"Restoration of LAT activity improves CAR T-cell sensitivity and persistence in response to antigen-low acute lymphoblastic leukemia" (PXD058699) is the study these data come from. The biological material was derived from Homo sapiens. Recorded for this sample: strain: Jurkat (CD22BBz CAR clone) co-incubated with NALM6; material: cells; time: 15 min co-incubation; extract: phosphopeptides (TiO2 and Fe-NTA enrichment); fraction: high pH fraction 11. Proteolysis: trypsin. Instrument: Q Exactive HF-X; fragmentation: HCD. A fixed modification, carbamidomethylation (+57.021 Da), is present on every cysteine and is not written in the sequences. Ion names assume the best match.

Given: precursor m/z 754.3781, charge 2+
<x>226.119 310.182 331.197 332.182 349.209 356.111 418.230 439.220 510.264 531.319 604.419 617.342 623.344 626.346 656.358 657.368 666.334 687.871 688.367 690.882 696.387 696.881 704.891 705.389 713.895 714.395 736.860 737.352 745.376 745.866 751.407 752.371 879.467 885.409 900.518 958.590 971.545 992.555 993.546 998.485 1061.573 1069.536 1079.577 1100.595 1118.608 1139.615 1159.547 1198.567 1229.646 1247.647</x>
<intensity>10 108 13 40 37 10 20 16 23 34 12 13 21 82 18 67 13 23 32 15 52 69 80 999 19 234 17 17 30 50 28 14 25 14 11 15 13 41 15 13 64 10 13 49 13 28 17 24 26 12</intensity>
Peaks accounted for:
- y2, 310.18
- y3, 439.22
- y4, 510.26
- y5, 623.34
- y6, 751.41
- y7, 879.47
- y8, 992.56
- y9, 1159.55
- b2, 349.21
- b6, 885.41
- b7, 998.49
- b8, 1069.54
- b9, 1198.57
- y9-H3PO4, 1061.57
- b2-H2O, 331.20
- b2-NH3, 332.18
- b3-H3PO4, 418.23
- b4-H3PO4, 531.32
- b7-H3PO4, 900.52
- b8-H3PO4, 971.55
- b9-H3PO4, 1100.60
- b10-H3PO4, 1229.65
- prec-H3PO4^2, 705.39
- prec-H2O^2, 745.38
- prec-NH3^2, 745.87
Candidates:
  WR[Label:13C(6)]S[Phospho]LQQLAEER[Label:13C(6)] (99%)
PTMs: a heavy SILAC label on R2, phosphorylation on S3 and a heavy SILAC label on R11
Formula: C49[13C]12H99N20O22P
Calculated monoisotopic mass: 1506.7383 Da
Cleavages seen: 8 of 10
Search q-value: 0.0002
Neutral mass: 1506.742 Da